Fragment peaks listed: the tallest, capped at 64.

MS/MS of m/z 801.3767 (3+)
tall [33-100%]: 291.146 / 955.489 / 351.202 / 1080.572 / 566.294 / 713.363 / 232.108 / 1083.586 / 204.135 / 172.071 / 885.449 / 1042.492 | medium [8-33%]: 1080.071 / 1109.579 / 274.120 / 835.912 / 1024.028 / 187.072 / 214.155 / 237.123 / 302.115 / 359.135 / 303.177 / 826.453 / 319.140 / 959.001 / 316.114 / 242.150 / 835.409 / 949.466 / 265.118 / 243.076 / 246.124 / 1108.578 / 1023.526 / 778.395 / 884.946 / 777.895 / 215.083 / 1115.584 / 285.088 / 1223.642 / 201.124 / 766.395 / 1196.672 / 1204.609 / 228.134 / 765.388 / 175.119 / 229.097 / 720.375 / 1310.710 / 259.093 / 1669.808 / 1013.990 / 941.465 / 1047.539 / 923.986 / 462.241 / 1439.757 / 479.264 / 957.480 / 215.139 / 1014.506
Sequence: [Carbamidomethyl]-NFGEEVDDENLKELFSQFGK
Reliability: leaning
What each peak is: b_1 at 172.07 | GE internal at 187.07 | y_2 at 204.14 | NL internal at 228.13 | EE internal at 259.09 | a_2 at 291.15 | b_2-NH3 at 302.12 | GEE internal at 316.11 | b_2 at 319.14 | y_3 at 351.20 | b_3-NH3 at 359.14 | y_4-NH3 at 462.24 | y_4 at 479.26 | y_5 at 566.29 | y_6 at 713.36 | y_12(2+) at 720.38 | y_13(2+) at 777.90 | y_13(2+)+i at 778.40 | y_7 at 826.45 | y_14(2+) at 835.41 | y_14(2+)+i at 835.91 | y_15(2+) at 884.95 | y_15(2+)+i at 885.45 | y_16(2+) at 949.47 | y_8 at 955.49 | y_17(2+) at 1013.99 | y_18(2+) at 1042.49 | y_9 at 1083.59 | y_10 at 1196.67 | y_11 at 1310.71 | y_12 at 1439.76 | y_14 at 1669.81

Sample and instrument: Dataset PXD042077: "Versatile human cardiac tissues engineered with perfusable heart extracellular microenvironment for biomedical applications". Taxonomy: Sus scrofa domesticus. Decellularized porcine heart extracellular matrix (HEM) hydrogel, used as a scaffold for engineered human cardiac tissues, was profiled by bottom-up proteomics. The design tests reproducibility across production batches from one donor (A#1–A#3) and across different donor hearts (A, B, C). Recorded for this sample: material: decellularized heart extracellular matrix hydrogel. Digestion protease: trypsin. Fragmentation was carried out by HCD, with Q Exactive HF as the instrument.